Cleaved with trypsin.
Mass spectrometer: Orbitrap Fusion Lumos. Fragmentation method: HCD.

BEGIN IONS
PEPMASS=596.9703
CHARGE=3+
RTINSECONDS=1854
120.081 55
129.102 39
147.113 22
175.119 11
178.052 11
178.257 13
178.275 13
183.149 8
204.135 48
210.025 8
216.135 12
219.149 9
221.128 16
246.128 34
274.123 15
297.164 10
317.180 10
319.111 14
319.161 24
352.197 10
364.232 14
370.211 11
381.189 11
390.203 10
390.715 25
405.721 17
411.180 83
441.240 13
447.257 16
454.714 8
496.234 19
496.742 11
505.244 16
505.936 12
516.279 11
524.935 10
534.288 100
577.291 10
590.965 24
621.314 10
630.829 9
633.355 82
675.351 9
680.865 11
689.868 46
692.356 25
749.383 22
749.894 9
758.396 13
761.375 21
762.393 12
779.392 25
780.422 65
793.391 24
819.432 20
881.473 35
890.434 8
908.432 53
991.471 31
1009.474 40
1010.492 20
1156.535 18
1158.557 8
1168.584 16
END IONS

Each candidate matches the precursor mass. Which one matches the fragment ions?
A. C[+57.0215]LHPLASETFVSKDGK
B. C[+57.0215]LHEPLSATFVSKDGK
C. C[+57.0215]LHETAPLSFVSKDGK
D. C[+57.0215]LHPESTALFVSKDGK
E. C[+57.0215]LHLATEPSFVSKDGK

A

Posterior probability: 0.99
Annotation: {"120.081": "F immonium", "129.102": "y1-H2O", "147.113": "y1", "204.135": "y2", "216.135": "int(SK)", "246.128": "a2", "274.123": "b2", "317.180": "y6²⁺", "319.161": "y3", "381.189": "b7-H2O²⁺", "390.203": "b7²⁺", "390.715": "y7²⁺", "411.180": "b3", "441.240": "y8²⁺", "447.257": "y4", "454.714": "b8²⁺", "496.234": "b9-H2O²⁺", "505.244": "b9²⁺", "505.936": "y14³⁺", "516.279": "y5-H2O", "534.288": "y5", "590.965": "parent-H2O³⁺", "621.314": "b5", "633.355": "y6", "680.865": "y13-H2O²⁺", "689.868": "y13²⁺", "692.356": "b6", "749.383": "y14-H2O²⁺", "749.894": "y14-NH3²⁺", "758.396": "y14²⁺", "761.375": "b7-H2O", "779.392": "b7", "780.422": "y7", "793.391": "b14²⁺", "881.473": "y8", "890.434": "b8-H2O", "908.432": "b8", "991.471": "b9-H2O", "1009.474": "b9", "1156.535": "b10", "1168.584": "y11"}